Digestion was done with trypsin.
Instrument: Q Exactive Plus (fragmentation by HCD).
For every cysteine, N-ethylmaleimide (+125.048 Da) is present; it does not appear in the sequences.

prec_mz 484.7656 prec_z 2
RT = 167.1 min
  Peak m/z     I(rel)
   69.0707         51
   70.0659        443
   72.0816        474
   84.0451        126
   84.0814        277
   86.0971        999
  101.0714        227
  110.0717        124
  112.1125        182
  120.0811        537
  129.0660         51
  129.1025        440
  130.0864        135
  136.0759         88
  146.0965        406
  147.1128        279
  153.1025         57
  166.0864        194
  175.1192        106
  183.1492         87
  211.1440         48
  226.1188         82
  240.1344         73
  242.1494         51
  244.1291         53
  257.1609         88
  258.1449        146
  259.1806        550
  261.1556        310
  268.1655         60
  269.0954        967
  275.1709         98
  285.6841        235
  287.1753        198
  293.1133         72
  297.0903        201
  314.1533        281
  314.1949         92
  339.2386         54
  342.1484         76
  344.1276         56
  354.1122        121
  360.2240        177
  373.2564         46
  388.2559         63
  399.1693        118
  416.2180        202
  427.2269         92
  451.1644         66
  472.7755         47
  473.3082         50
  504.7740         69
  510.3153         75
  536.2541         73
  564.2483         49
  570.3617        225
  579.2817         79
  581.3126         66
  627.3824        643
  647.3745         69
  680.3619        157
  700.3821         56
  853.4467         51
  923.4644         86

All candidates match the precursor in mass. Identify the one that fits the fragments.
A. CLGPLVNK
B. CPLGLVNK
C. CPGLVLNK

Best fit: A

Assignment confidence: confident, 99%
Identified fragments:
70.0659 imm P
72.0816 imm V
84.0814 imm K-NH3
86.0971 imm L/I
129.1025 y1-H2O
130.0864 y1-NH3
147.1128 y1
244.1291 y2-NH3
261.1556 y2
268.1655 internal-LGP
285.6841 y5^2+
314.1533 a2
314.1949 y6^2+
342.1484 b2
360.2240 y3
399.1693 b3
473.3082 y4
570.3617 y5
627.3824 y6